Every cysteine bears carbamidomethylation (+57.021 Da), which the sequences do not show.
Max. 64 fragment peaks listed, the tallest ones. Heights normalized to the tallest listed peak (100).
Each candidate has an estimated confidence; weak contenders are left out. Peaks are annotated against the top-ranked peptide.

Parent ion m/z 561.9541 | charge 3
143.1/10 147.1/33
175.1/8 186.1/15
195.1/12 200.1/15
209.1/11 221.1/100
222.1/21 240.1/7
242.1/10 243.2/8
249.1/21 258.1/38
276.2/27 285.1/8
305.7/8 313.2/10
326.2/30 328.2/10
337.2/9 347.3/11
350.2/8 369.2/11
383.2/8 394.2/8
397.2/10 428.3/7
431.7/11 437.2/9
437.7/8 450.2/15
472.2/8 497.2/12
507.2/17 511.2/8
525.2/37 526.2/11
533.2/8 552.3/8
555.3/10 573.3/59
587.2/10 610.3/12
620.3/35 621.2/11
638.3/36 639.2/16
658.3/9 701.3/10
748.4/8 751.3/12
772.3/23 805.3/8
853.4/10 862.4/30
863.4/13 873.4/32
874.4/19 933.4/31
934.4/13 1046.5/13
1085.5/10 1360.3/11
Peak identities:
- 147.1: y1
- 276.2: y2
- 620.3: y6
- 805.3: y8
- 862.4: y9
- 933.4: y10
- 1046.5: y11
- 326.2: b3
- 397.2: b4
- 525.2: b6
- 638.3: b7
- 751.3: b8
- 533.2: b12++
- 258.1: y2-H2O
- 394.2: y8-H2O++
- 507.2: b6-H2O
- 552.3: b13-H2O++
- 369.2: a4
- 497.2: a6
- 610.3: a7
- 526.2: b6 M+1
- 621.2: y6 M+1
- 639.2: b7 M+1
- 863.4: y9 M+1
- 934.4: y10 M+1
Top hit: MGHAGAIIAGGKGTADEK [99%]
Chemical formula: C70H118N22O24S
Calculated monoisotopic mass: 1682.8410 Da
Matched intensity: 45%
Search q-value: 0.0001
Protein match: Succinate--CoA ligase [ADP-forming] subunit alpha (sucD, P0AGF1)
Location: 245-262
Organism: Escherichia coli
Precursor neutral mass: 1682.840 Da
Stretches of unproven order: M1-H3, G5-A6, G11-K12, G13-D16

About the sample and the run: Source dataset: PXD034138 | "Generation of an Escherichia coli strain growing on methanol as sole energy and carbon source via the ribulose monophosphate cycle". The sample was prepared from Escherichia coli. The sample: material: cells. Proteolysis: trypsin. Spectra were acquired on Orbitrap Fusion Lumos. MS2 resolution: low (0.5 m/z tolerance).